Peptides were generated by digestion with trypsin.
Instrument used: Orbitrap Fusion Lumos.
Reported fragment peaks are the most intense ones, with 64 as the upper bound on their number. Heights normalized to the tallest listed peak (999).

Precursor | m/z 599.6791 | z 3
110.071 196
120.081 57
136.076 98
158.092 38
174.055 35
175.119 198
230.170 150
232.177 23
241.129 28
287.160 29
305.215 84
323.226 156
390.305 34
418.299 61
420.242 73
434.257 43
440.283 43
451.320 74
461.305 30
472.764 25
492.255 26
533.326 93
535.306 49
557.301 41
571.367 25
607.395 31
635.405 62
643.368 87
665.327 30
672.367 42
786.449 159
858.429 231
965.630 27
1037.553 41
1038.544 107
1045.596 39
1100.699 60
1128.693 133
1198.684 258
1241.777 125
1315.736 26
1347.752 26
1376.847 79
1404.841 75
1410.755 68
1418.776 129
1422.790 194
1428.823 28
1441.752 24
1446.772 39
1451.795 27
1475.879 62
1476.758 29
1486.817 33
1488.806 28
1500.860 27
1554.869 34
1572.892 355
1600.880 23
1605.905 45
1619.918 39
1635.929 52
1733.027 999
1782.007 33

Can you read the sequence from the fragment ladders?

Precursor record: m/z 599.6791 | charge 3+ | neutral mass 1796.015 Da.

b ladder, starting at 1.007 for a proton, read from the N-terminus:
b1 418.299: +417.292 = L/I with the terminal +304.21
b2 533.326: +115.027 = D
b3 965.630: +432.304 = K(+304.21)
b4 1128.693: +163.063 = Y
b5 1241.777: +113.084 = L/I
b6 1404.841: +163.064 = Y
b7 1475.879: +71.038 = A
(MH+ - H2O) less the final b ion: 303.13 = a mass that would fit M(+15.99) + R

From these steps alone: (+304.21)-LDK(+304.21)YLYA(303.13 Da). L is written for L/I.

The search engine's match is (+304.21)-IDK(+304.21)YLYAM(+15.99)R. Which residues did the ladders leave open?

The gap of 303.13 is M(+15.99)R, calculated 303.137.
Peptide mass: 1796.015 Da (calculated).

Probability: 99%
Fragment assignments:
136.076 imm. Y
158.092 y1-NH3
175.119 y1
305.215 intact tag
390.305 a1
418.299 b1
492.255 y4-CH4SO
533.326 b2
965.630 b3
1100.699 a4
1128.693 b4
1241.777 b5
1315.736 y8-CH4SO
1376.847 a6
1404.841 b6
1475.879 b7